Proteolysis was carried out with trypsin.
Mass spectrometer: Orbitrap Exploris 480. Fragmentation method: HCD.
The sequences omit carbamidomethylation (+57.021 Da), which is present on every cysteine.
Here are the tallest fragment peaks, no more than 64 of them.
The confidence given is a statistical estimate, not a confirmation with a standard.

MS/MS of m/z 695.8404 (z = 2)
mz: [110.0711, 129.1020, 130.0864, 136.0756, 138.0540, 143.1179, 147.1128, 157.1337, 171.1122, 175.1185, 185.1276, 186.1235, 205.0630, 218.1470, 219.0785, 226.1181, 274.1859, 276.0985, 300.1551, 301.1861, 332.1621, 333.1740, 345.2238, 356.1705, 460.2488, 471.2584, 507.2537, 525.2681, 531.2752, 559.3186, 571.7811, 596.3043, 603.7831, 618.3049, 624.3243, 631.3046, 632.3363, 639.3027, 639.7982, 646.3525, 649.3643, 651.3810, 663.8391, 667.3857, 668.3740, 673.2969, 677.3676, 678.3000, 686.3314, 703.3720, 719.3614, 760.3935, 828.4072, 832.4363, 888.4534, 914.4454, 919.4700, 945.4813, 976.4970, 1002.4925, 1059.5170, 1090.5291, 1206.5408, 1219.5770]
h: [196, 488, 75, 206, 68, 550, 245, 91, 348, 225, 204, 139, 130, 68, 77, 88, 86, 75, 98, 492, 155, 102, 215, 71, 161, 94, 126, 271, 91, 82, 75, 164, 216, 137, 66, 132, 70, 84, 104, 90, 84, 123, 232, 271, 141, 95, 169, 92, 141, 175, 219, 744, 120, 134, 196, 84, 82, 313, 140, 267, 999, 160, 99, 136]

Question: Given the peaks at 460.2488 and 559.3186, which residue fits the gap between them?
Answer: Delta = 99.0698; match: valine (V) (residue mass 99.0684).

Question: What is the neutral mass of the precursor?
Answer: 1389.666 Da, found by subtracting 1.00728 from the m/z and multiplying the difference by 2.

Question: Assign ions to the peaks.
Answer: y1 175.1185, y2 274.1859, y3 345.2238, y4 460.2488, y5 559.3186, y6 646.3525, y7 703.3720, y8 760.3935, y9 888.4534, y10 945.4813, y11 1002.4925, y12 1059.5170, y13 1206.5408, y13++ 603.7831, y14++ 639.3027, b2 185.1276, b3 332.1621, y13-CH4SO++ 571.7811, a2 157.1337, parent-CH4SO++ 663.8391, internal AM(ox)G 276.0985

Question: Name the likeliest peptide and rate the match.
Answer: LAM(ox)GGGQGGSVDAVR - 0.99

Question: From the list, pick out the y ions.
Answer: y1, y2, y3, y4, y5, y6, y7, y8, y9, y10, y11, y12, y13 and y14.